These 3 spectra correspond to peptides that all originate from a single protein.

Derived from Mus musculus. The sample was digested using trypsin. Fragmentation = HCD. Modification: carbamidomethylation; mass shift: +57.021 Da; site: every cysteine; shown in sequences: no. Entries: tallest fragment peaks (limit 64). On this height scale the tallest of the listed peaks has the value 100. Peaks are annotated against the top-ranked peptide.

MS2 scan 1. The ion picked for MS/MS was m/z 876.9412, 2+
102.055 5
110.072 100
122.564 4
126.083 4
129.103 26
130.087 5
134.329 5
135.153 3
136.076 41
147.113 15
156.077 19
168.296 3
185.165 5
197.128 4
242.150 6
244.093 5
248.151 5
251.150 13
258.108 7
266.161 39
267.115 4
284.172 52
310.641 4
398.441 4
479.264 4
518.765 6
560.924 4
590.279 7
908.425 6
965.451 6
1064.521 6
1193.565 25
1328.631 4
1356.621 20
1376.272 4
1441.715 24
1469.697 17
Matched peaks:
102.055	immonium E
110.072	immonium H
129.103	y1-H2O
130.087	y1-NH3
136.076	immonium Y
147.113	y1
242.150	internal QI
251.150	internal IH
266.161	y2-H2O
267.115	a2
284.172	y2
908.425	b7
965.451	b8
1064.521	b9
1193.565	b10
1328.631	a11
1356.621	b11
1441.715	a12
1469.697	b12
Possible identities:
* YMRQISEGVEYIHK - 99%

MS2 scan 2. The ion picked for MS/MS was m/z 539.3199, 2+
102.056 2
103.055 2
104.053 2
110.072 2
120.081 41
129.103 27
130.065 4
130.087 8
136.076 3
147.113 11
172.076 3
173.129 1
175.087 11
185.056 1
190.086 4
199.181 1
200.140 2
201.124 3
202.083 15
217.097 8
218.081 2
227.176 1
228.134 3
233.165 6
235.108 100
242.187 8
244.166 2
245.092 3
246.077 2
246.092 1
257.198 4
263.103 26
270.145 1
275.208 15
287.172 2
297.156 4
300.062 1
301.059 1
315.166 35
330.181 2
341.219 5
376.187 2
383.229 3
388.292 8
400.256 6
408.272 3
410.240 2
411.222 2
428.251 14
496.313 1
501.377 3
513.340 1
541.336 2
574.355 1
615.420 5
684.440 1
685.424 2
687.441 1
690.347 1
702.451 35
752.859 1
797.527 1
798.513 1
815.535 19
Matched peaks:
120.081	immonium F
129.103	y1-H2O
130.087	y1-NH3
147.113	y1
173.129	internal IS-CO
199.181	internal LL-CO
200.140	internal NL-CO
201.124	internal IS
202.083	internal SN
227.176	internal LL
228.134	internal NL
235.108	a2
242.187	internal LK
245.092	b2-H2O
257.198	y2-H2O
263.103	b2
275.208	y2
297.156	internal ISN-H2O
315.166	internal ISN
341.219	internal NLL
376.187	b3
388.292	y3
408.272	y7^2
428.251	internal ISNL
501.377	y4
615.420	y5
684.440	y6-H2O
685.424	y6-NH3
690.347	b6
702.451	y6
797.527	y7-H2O
798.513	y7-NH3
815.535	y7
Possible identities:
* DFISNLLKK - 99%

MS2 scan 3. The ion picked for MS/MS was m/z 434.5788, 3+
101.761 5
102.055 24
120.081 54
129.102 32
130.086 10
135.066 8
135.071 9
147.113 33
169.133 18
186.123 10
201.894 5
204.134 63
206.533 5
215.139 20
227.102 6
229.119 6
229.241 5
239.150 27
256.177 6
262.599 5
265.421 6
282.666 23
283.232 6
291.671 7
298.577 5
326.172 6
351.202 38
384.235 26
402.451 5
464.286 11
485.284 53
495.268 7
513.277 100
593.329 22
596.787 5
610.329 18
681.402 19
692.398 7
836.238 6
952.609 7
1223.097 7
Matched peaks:
102.055	immonium E
120.081	b2-NH3^2
129.102	y1-H2O
130.086	y1-NH3
147.113	y1
186.123	y2-H2O
204.134	y2
227.102	internal EP
229.119	internal VE
239.150	b2-NH3
256.177	b2
326.172	internal EPV
351.202	y3
384.235	b4
464.286	y4
485.284	a5
495.268	b5-H2O
513.277	b5
593.329	y5
610.329	b6
692.398	y6
Possible identities:
* VRAGEPVELFGK - 99%

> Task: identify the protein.
Myosin light chain kinase, smooth muscle (Mylk, Q6PDN3).